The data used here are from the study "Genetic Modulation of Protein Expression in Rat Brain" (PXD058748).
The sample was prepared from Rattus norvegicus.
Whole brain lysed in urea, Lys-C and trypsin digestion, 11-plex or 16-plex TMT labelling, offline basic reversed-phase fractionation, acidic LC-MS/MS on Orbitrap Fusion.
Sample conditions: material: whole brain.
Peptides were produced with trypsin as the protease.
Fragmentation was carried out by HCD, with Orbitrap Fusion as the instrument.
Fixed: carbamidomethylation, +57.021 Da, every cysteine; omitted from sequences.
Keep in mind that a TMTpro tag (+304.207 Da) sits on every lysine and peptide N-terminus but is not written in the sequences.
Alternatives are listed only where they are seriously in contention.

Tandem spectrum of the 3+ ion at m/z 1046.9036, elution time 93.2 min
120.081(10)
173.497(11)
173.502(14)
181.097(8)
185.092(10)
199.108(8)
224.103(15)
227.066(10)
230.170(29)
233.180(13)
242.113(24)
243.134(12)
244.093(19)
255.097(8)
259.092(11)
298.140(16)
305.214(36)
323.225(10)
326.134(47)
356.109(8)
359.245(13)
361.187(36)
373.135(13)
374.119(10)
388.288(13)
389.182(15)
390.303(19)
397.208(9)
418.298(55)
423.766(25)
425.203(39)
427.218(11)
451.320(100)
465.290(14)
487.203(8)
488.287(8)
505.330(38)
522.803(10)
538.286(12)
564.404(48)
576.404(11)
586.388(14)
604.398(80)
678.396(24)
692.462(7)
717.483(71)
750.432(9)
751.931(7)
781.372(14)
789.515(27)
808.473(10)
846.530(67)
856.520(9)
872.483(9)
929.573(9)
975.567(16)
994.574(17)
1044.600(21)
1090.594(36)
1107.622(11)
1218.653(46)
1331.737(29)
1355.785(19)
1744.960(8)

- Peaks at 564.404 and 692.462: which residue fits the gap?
  Taking the difference yields 128.058, in agreement with glutamine (Q), residue mass 128.059.

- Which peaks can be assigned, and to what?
  120.08 is immonium F | 181.10 is int. PT-18 | 185.09 is int. PS | 199.11 is int. PT | 224.10 is int. PSG-18 | 242.11 is int. PSG | 243.13 is int. LE | 244.09 is int. DQ | 259.09 is int. EE | 305.21 is cleaved tag | 356.11 is int. EED-18 | 373.14 is int. EDQ | 374.12 is int. EED | 389.18 is int. PSGF | 390.30 is a1 | 418.30 is b1 | 427.22 is int. PTID | 451.32 is y1 | 487.20 is int. LEED | 505.33 is b2 | 564.40 is y2 | 576.40 is a3 | 586.39 is b3-18 | 604.40 is b3 | 692.46 is y3 | 717.48 is b4 | 789.52 is y4 | 846.53 is b5 | 929.57 is y6-64 | 975.57 is b6 | 1044.60 is y7-64 | 1090.59 is b7 | 1218.65 is b8 | 1331.74 is b9 | 1355.79 is y10-64

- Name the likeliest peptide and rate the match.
  LSVLEEDQLPSGFPTIDM[Oxidation]GPQLK
Confidence in the match: 0.99

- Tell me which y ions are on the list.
  y1, y2, y3 and y4.